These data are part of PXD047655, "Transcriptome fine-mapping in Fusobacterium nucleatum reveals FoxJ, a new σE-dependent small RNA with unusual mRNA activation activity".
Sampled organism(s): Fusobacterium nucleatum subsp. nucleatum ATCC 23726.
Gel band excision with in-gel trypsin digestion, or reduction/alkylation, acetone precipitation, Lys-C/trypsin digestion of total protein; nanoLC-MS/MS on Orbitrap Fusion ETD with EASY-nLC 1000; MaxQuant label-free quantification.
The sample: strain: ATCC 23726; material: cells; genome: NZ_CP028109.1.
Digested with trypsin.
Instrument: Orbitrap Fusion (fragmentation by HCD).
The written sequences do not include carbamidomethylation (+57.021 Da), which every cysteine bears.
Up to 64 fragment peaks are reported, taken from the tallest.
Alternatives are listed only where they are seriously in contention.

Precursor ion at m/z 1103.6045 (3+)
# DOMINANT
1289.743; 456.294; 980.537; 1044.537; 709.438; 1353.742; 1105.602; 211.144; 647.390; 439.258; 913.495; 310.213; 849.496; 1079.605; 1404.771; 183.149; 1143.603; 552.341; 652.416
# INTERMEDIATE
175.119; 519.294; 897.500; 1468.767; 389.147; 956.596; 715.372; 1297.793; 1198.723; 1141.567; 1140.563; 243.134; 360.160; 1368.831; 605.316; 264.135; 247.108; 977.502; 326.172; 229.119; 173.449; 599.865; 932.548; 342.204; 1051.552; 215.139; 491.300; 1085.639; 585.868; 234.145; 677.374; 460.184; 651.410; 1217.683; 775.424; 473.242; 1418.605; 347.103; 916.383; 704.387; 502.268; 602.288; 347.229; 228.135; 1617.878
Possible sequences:
1) KYNLKPLVEIVATGTGGVDPLVMGM(+15.99)GPVPAIR (moderate, 75%)
2) KYNLKPLVEIVATGTGGVDPLVM(+15.99)GMGPVPAIR (very weak, 25%)
Observed mass: 3307.792 Da
Fragment ions (first sequence):
  1289.743 y(13)-CH4SO
  456.294 y(4)
  980.537 y(10)-CH4SO
  1044.537 y(10)
  709.438 y(7)
  1353.742 y(13)
  211.144 int. PL
  647.390 b(5)
  439.258 int. PLVE
  913.495 y(9)
  310.213 int. PLV
  849.496 y(9)-CH4SO
  1079.605 y(11)-CH4SO
  1404.771 y(14)-CH4SO
  183.149 int. PL-CO
  1143.603 y(11)
  552.341 int. PLVEI
  652.416 y(6)
  175.119 y(1)
  519.294 b(4)
  1468.767 y(14)
  956.596 b(8)
  1297.793 b(11)
  1198.723 b(10)
  243.134 int. EI
  1368.831 b(12)
  326.172 int. DPL
  229.119 int. VE
  599.865 b(10)++
  342.204 int. LVE
  215.139 int. EI-CO
  491.300 a(4)
  1085.639 b(9)
  677.374 y(13)++
  651.410 int. PLVEIV
  775.424 y(15)-H2O++
  502.268 b(4)-NH3
  228.135 int. NL
  1617.878 y(17)-CH4SO
Probably mixed in: QYGGAGGDNLMYAMAVEELSK (2+, m/z 1102.50): y(2) 234.145, y(3) 347.229, y(5) 605.316, y(6) 704.387, y(9) 977.502, y(10) 1140.563